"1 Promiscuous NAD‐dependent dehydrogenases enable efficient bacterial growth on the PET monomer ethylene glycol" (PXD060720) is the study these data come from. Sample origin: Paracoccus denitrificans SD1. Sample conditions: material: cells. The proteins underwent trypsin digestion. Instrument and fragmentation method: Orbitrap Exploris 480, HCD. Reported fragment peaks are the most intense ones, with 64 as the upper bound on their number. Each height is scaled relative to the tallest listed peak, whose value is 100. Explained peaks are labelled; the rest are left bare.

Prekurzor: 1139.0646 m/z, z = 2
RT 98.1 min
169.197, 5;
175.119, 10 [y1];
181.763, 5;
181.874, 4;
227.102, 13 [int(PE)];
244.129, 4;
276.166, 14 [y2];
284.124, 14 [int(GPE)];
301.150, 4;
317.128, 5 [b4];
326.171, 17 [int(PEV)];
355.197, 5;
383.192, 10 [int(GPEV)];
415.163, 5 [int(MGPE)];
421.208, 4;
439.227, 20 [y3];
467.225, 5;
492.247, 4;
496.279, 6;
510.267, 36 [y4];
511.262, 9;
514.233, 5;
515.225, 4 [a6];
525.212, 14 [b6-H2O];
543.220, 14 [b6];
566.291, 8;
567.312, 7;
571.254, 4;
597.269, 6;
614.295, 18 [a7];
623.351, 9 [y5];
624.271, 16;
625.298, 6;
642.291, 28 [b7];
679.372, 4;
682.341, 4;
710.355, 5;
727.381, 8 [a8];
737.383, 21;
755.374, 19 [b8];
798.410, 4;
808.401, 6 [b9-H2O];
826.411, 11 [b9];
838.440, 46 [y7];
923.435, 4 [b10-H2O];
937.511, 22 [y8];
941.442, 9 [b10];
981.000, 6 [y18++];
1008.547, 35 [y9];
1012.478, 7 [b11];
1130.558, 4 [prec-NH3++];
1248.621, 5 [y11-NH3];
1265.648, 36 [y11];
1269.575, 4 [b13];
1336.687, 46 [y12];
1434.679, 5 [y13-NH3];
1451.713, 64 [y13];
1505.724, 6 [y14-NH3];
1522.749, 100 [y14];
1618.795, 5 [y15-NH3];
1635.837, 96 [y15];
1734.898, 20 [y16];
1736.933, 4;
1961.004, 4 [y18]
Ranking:
* AGMGPEVLADAQEAVTNIAYTR: high, 99%
Modifications: none
Elemental formula: C97H157N27O34S
Calculated monoisotopic mass: 2276.1107 Da
Precursor mass error: +1.7 ppm
Share of listed intensity explained: 84%
Residues whose order the peaks leave open: A1-G4, P5-E6, Q12-E13, T16-N17